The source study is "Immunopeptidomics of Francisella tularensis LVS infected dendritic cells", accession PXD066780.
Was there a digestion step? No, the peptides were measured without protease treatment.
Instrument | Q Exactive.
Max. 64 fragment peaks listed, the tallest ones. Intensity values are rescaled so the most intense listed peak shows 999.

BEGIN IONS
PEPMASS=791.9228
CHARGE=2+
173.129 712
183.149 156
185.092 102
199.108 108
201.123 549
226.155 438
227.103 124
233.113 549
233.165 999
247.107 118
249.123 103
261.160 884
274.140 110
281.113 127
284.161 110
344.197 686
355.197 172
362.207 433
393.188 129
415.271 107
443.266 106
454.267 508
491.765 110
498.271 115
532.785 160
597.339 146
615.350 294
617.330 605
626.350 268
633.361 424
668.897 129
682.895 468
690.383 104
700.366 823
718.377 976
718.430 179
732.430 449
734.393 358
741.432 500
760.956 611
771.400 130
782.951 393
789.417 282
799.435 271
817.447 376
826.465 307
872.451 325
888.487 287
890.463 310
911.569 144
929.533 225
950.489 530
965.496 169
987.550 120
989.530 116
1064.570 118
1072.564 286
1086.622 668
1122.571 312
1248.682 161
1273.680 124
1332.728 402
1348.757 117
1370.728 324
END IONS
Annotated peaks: [(233.113, "y2"), (950.489, "y8"), (1122.571, "y10"), (261.160, "b2"), (362.207, "b3"), (633.361, "b6"), (987.550, "b9"), (1086.622, "b10"), (344.197, "b3-H2O"), (443.266, "b4-H2O"), (615.350, "b6-H2O"), (1332.728, "b12-H2O"), (233.165, "a2"), (355.197, "PKE internal"), (454.267, "PKEV internal"), (617.330, "PKEVY internal"), (718.377, "PKEVYT internal")]
ID: LFTVTAPKEVYTVD
Certainty: 99%
Formula: C74H115N15O23; Theoretical neutral mass: 1581.8290 Da; Mass error: +1.3 ppm; Explained intensity: 42%; Backbone bonds with an ion: 7 of 13; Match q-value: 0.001; From protein: Programmed cell death 1 ligand 2 (Pdcd1lg2, Q9WUL5); Protein positions: 20-33; Protein's organism: Mus musculus